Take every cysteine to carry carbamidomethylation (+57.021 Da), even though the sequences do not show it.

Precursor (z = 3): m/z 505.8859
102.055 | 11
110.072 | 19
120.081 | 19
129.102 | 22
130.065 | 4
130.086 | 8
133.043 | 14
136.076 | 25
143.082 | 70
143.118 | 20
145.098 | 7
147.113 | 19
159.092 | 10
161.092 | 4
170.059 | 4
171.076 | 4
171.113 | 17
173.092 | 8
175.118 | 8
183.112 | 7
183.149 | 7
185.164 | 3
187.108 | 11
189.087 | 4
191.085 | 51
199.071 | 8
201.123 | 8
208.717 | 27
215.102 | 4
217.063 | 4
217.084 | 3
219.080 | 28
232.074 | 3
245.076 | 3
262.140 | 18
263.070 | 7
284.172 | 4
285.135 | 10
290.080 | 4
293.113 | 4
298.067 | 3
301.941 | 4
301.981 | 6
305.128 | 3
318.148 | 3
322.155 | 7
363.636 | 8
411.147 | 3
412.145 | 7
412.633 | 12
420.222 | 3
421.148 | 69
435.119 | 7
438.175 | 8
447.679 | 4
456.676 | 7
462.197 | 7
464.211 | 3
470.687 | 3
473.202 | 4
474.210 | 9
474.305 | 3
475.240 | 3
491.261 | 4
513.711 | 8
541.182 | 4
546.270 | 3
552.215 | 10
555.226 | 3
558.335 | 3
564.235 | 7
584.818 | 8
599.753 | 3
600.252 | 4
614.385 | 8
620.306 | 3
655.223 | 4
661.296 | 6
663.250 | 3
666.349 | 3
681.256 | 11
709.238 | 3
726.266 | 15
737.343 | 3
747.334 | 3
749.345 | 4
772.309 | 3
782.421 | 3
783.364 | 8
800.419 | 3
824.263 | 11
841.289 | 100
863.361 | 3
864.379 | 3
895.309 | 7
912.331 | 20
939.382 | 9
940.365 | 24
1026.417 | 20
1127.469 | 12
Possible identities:
* SMVATSDYDDFHK (confident)
Calculated monoisotopic mass: 1514.6348 Da | Precursor mass error: +0.7 ppm | Bond coverage: 9 of 12 | Observed mass: 1514.636 Da | Order not shown by the fragments: S1-M2, D7-Y8, D10-F11
Identified fragments:
* 110.072 = immonium H
* 120.081 = immonium F
* 129.102 = y1-H2O
* 130.086 = y1-NH3
* 136.076 = immonium Y
* 147.113 = y1
* 191.085 = a2
* 219.080 = b2
* 284.172 = y2
* 318.148 = b3
* 513.711 = y8++
* 546.270 = y4
* 555.226 = y9-H2O++
* 564.235 = y9++
* 599.753 = y10++
* 600.252 = y10++ isotope
* 661.296 = y5
* 939.382 = y7
* 1026.417 = y8
* 1127.469 = y9

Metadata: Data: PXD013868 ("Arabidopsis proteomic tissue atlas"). The sample material stems from Arabidopsis thaliana. Experimental condition: strain: Columbia-0; genotype: wild type. Peptides were generated by digestion with trypsin. Instrument: Q Exactive HF; fragmentation: HCD.